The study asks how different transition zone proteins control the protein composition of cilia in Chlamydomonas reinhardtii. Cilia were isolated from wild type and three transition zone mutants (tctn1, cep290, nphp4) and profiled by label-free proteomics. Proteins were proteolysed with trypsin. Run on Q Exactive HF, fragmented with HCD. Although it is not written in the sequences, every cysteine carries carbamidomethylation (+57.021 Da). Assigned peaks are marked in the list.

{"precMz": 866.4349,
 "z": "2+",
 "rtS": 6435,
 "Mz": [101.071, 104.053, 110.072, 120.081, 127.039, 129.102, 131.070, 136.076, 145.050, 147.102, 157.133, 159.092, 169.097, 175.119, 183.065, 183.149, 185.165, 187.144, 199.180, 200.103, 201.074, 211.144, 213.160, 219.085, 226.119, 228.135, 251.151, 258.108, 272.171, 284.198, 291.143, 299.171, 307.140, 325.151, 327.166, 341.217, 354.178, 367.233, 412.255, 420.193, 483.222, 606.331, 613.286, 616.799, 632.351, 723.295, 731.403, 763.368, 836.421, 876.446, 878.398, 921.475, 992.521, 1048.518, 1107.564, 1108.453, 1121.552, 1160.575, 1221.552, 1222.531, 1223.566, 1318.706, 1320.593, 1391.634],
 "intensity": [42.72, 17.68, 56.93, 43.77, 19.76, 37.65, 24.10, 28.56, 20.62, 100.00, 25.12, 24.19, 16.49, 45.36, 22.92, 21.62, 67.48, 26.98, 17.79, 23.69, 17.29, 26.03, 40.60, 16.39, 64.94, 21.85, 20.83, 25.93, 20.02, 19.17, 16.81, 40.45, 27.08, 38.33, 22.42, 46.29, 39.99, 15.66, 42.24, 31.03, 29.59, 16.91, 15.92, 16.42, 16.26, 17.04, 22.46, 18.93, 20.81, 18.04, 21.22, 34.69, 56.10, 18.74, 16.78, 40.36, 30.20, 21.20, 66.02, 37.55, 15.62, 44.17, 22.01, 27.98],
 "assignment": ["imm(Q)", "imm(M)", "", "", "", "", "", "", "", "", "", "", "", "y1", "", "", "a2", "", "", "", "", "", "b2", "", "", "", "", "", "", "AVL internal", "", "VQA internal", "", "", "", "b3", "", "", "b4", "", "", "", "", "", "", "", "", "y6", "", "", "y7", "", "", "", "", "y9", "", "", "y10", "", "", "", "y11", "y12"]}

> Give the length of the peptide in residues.
A total of 15 residues.

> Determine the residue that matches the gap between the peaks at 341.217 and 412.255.
That is a gap of 71.038, so it matches alanine (A) (residue mass 71.037).

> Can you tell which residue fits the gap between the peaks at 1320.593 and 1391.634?
Gap: 71.041 | Match: alanine (A) | Residue mass: 71.037

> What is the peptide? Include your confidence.
IVQAVLDDDMESLQR (confidence 99%)

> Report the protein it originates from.
Ion transport domain-containing protein (CHLRE_10g420500v5, A0A2K3D953), residues 289 to 303.